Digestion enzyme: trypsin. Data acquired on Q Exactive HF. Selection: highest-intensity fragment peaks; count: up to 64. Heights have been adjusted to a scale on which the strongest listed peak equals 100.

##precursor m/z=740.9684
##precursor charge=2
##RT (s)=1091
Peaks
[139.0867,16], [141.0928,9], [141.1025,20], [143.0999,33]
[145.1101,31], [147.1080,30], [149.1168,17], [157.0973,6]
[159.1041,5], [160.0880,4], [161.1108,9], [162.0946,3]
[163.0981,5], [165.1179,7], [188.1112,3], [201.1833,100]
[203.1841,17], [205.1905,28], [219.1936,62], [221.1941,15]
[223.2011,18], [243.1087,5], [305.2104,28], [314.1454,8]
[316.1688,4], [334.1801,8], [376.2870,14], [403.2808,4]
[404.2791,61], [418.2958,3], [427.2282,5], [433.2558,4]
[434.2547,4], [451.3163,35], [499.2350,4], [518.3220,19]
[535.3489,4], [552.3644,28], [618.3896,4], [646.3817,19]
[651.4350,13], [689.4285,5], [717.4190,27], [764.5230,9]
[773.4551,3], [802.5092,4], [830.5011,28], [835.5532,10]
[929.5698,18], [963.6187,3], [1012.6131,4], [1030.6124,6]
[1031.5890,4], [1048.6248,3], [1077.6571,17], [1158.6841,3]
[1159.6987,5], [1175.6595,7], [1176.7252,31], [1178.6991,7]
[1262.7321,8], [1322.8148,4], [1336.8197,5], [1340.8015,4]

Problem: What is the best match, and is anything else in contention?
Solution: [+304.2054]-VNQALVTK[+304.2054]
Posterior probability: 0.99

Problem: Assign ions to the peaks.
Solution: 451.32 is y1+, 552.36 is y2+, 651.44 is y3+, 764.52 is y4+, 835.55 is y5+, 963.62 is y6+, 1077.66 is y7+, 404.28 is b1+, 518.32 is b2+, 646.38 is b3+, 717.42 is b4+, 830.50 is b5+, 929.57 is b6+, 1030.61 is b7+, 1012.61 is b7-H2O+, 376.29 is a1+, 618.39 is a3+, 802.51 is a5+, 314.15 is int(NQA), 427.23 is int(NQAL), 305.21 is cleaved tag